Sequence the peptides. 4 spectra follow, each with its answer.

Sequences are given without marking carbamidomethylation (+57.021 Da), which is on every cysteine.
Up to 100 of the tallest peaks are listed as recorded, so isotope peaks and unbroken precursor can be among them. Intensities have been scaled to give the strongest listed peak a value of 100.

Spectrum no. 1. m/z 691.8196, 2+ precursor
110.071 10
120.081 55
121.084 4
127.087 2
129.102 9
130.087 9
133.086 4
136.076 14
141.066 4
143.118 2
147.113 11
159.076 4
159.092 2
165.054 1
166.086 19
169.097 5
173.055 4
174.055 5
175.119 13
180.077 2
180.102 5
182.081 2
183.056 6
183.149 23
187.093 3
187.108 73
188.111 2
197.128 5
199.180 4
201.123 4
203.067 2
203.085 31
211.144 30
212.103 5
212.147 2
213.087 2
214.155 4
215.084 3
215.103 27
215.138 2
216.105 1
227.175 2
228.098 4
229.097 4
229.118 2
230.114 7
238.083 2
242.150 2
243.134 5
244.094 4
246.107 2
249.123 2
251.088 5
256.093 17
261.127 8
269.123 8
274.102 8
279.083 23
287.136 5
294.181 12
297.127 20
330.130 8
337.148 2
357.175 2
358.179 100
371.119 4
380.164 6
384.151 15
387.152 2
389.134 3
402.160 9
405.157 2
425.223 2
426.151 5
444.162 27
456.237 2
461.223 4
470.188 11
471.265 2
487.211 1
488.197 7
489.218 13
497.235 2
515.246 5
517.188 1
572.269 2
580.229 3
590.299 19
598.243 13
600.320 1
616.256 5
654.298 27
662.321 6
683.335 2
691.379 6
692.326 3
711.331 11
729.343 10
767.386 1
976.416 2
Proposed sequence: DVDGTQIPIM(+15.99)MF
Reliability: near certain
Annotation: 358.179: internal-PIM(+15.99) | 187.108: a2 | 120.081: immonium F | 215.103: b2 | 444.162: y3 | 654.298: y5 | 297.127: y2 | 166.086: y1 | 590.299: y5-CH4SO | 256.093: internal-DGT-H2O | 489.218: internal-PIM(+15.99)M | 598.243: b6-H2O | 470.188: b5-H2O | 711.331: b7-H2O | 729.343: b7 | 402.160: internal-DGTQ | 274.102: internal-DGT | 269.123: internal-GTQ-H2O | 330.130: b3 | 488.197: b5 | 380.164: y3-CH4SO | 616.256: b6 | 426.151: y3-H2O | 287.136: internal-GTQ | 121.084: immonium F 13C | 471.265: internal-IPIM(+15.99) | 387.152: b4 | 188.111: a2 13C | 767.386: y6 | 216.105: b2 13C

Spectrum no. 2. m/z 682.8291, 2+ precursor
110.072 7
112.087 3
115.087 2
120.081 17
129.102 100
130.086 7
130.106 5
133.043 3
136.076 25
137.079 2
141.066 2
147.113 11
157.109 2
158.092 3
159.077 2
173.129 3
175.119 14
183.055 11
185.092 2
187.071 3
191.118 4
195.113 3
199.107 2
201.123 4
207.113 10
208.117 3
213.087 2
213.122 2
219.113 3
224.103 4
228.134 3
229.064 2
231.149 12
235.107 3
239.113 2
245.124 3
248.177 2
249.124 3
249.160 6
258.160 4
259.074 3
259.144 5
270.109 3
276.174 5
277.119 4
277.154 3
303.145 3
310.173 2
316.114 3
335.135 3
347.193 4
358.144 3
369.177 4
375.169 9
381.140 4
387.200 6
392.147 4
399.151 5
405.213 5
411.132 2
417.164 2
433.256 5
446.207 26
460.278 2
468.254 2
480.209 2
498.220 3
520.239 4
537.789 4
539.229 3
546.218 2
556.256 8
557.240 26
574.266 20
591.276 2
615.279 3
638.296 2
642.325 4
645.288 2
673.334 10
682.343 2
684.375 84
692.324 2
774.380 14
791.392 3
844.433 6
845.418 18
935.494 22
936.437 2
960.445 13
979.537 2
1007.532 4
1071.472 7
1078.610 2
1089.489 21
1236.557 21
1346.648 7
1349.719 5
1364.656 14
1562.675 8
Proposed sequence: KFEDATVQAD(-18.01)MK
Reliability: very likely
Annotation: 129.102: y1-H2O | 446.207: y4 | 557.240: y5-NH3 | 1089.489: y10 | 1236.557: y11 | 574.266: y5 | 845.418: y8 | 120.081: immonium F | 774.380: y7 | 1364.656: precursor | 960.445: y9 | 147.113: y1 | 673.334: y6 | 375.169: y3 | 556.256: y5-H2O | 130.086: y1-NH3 | 1071.472: y10-H2O | 387.200: b3-H2O | 259.144: b2-NH3 | 130.106: y1-H2O 13C | 276.174: b2 | 405.213: b3 | 258.160: b2-H2O | 392.147: internal-FED | 520.239: b4 | 358.144: y3-NH3 | 791.392: b7 | 316.114: internal-EDA | 417.164: internal-EDAT | 692.324: b6 | 248.177: a2 | 591.276: b5

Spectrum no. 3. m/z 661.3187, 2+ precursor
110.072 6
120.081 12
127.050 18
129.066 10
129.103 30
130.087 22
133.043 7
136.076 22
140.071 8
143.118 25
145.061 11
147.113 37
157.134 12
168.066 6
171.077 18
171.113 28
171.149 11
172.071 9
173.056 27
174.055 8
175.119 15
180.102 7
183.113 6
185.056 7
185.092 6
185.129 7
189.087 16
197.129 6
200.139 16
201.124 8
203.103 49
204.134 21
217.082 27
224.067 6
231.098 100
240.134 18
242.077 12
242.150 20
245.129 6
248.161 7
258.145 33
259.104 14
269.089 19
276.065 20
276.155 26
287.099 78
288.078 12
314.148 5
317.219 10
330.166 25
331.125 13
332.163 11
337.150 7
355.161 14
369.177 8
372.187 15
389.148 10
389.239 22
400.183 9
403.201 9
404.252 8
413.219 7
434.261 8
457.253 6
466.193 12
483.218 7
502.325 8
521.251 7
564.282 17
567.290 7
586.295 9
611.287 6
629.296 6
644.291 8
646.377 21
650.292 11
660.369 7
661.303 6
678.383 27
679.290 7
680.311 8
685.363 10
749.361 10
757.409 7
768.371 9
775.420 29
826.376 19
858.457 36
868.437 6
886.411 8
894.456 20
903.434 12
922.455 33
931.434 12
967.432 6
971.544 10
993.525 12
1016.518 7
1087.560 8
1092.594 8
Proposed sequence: N(+0.98)GNIM(+15.99)EGSLLEK
Reliability: very likely
Protein: Motile sperm domain-containing protein 2-like (LOC118281058, A0A2H1WZP6)
Residues: 385-396
Annotation: 287.099: b3 | 147.113: y1 | 858.457: y8-CH4SO | 258.145: y2-H2O | 922.455: y8 | 129.103: y1-H2O | 775.420: y7 | 173.056: b2 | 276.155: y2 | 389.239: y3 | 130.087: y1-NH3 | 646.377: y6 | 269.089: b3-H2O | 372.187: a4 | 259.104: a3 | 145.061: a2 | 971.544: y9-CH4SO | 400.183: b4 | 502.325: y4 | 483.218: b5-CH4SO | 757.409: y7-H2O

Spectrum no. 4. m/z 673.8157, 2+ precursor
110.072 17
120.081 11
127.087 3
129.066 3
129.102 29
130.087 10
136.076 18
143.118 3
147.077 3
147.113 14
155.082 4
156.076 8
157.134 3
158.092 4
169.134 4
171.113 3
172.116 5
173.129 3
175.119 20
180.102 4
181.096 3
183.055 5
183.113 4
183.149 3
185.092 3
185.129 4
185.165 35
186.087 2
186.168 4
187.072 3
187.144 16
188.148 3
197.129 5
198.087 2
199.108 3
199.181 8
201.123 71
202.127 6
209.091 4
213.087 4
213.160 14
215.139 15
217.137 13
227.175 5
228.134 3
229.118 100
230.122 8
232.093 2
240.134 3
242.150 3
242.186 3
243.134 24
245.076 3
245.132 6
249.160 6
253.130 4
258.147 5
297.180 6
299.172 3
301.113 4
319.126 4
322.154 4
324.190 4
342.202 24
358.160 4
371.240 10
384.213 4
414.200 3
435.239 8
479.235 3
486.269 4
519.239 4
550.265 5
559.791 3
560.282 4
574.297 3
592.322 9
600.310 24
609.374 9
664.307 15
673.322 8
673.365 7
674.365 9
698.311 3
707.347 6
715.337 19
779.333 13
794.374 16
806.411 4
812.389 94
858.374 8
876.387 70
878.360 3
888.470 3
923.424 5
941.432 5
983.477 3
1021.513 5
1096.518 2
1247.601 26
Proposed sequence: DLLEPN(+0.98)NDIM(+15.99)R
Reliability: near certain
Annotation: 229.118: b2 | 812.389: y7-CH4SO | 201.123: a2 | 876.387: y7 | 342.202: b3 | 600.310: y5-CH4SO | 175.119: y1 | 715.337: y6-CH4SO | 664.307: y5 | 779.333: y6 | 371.240: y3-CH4SO | 230.122: b2 13C | 435.239: y3 | 858.374: y7-H2O | 202.127: a2 13C | 941.432: y8-CH4SO | 550.265: y4 | 324.190: b3-H2O | 158.092: y1-NH3 | 322.154: y2 | 486.269: y4-CH4SO

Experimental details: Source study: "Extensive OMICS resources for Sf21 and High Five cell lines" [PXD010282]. Species in the dataset: Spodoptera frugiperda and Trichoplusia ni. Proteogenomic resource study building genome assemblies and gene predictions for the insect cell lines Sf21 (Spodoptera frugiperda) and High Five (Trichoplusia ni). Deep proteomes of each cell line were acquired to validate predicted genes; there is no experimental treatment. The peptides come from proteins digested with trypsin. Multiply charged fragments may be listed at their singly charged m/z, since the data were charge-deconvoluted.